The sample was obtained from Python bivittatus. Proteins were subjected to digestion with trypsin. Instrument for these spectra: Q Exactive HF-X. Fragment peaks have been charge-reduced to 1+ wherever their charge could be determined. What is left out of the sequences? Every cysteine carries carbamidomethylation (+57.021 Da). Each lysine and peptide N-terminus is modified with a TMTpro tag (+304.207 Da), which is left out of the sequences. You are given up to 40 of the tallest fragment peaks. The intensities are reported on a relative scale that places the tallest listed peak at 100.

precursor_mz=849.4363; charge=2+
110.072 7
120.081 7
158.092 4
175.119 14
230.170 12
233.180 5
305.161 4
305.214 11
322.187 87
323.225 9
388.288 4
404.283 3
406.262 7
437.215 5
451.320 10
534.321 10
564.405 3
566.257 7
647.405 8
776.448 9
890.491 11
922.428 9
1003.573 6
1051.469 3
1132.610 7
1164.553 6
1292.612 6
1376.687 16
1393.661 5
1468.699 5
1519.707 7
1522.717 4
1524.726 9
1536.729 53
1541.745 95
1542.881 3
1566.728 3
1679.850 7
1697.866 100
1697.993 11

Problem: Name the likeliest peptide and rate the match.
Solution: TQIENIEEDFR (0.99)

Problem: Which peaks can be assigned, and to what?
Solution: 120.08 -> imm F, 158.09 -> y1-NH3, 175.12 -> y1, 305.16 -> y2-NH3, 305.21 -> whole tag, 322.19 -> y2, 406.26 -> b1, 437.22 -> y3, 534.32 -> b2, 566.26 -> y4, 647.41 -> b3, 776.45 -> b4, 890.49 -> b5, 922.43 -> y7, 1003.57 -> b6, 1051.47 -> y8, 1132.61 -> b7, 1164.55 -> y9, 1292.61 -> y10, 1376.69 -> b9, 1697.87 -> prec

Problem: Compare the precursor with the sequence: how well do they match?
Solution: Referenced to the computed m/z of 849.4369, the error is -0.7 ppm.

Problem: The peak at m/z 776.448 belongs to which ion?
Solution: Peak m/z 776.448 -> b4: the first 4 residues (TQIE), charge 1+.

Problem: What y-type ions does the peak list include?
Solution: y1, y2, y3, y4, y7, y8, y9 and y10.

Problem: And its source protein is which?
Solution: Alpha-actinin-1 isoform X4 (ACTN1, A0A9F2QB36), residues 50 to 60.